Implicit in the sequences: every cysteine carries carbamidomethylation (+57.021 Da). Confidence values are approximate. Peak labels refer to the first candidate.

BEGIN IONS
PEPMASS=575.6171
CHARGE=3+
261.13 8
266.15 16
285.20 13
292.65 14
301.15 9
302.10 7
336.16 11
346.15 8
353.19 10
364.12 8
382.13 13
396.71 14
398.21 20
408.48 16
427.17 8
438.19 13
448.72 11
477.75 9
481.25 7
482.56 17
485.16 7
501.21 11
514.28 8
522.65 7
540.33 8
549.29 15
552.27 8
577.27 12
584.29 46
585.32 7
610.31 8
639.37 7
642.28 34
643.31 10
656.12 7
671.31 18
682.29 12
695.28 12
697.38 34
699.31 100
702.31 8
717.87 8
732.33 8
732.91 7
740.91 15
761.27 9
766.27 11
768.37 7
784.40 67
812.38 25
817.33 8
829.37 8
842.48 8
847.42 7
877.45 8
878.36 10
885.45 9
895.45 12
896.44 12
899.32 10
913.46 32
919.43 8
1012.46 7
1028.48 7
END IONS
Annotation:
y3 +NHK 398.21
y4 +W 584.29
y4^2+ 292.65
y5 +L 697.38
y6 +S 784.40
y7 +E 913.46
b3 +DEH 382.13
b5 +FL 642.28
b6 +G 699.31
b7 +I 812.38
b9 +ES 1028.48
y7-H2O 895.45
y7-NH3 896.44
y7-NH3^2+ 448.72
b3-H2O 364.12
a6 671.31
internal WNH 438.19
Possible identities: {"DEHFLGIESLWNHK": "firm"}
Elemental formula: C79H113N21O23
Calculated monoisotopic mass: 1723.8318 Da
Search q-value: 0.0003
Source protein: Dynein regulatory complex subunit 7 (Drc7, Q6V3W6)
Stretches of unproven order: D1-H3, F4-L5, N12-K14

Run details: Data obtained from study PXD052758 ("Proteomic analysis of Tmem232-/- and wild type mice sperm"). Origin (species): Mus musculus. Sample conditions: material: sperm from caudal epididymis; time: 8 weeks old; multiplexed genotypes: Tmem232 knockout and wild type. Proteins were digested with trypsin. Run on timsTOF Pro. Where isotope peaks gave a fragment's charge, it was converted to its singly charged m/z.